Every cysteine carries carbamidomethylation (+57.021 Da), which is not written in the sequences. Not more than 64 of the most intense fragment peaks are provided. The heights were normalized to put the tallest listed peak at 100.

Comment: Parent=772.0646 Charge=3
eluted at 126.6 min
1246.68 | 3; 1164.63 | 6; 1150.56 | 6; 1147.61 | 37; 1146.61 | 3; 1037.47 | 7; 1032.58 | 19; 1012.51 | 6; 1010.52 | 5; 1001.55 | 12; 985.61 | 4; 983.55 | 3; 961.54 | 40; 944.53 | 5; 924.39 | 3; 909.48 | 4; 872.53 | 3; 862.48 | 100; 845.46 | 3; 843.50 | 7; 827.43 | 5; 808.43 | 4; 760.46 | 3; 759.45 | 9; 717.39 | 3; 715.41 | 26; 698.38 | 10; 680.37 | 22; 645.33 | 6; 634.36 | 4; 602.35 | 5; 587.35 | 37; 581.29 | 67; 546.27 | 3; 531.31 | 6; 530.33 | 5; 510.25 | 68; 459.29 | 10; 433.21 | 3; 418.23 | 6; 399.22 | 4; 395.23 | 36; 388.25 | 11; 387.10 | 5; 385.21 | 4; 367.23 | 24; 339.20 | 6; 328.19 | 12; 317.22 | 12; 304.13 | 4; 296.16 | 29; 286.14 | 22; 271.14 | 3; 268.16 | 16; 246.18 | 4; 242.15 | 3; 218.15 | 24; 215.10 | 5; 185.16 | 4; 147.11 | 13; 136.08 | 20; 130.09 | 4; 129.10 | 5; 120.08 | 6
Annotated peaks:
| m/z | ion |
|---|---|
| 120.08 | Imm-F |
| 129.10 | a2 |
| 130.09 | y1-NH3 |
| 136.08 | Imm-Y |
| 147.11 | y1 |
| 246.18 | y2 |
| 418.23 | y4 |
| 531.31 | y5 |
| 602.35 | y6 |
| 843.50 | y9 |
| 924.39 | b8 |
| 983.55 | y11-H2O |
| 1001.55 | y11 |
| 1037.47 | b9 |
| 1146.61 | y12-H2O |
| 1147.61 | y12-NH3 |
| 1150.56 | b10 |
| 1164.63 | y12 |
Putative IDs:
1. VGYDMNPFLLYGTAGLAIGDVK	50%
2. VGYDMNPFLLYGTAGLALGDVK	50%

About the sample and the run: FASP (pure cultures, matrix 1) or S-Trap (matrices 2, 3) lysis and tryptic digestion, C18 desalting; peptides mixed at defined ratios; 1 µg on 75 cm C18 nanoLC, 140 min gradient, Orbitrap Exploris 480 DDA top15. The protease here was trypsin. For these measurements the instrument was Orbitrap Exploris 480 and fragmentation was done by HCD.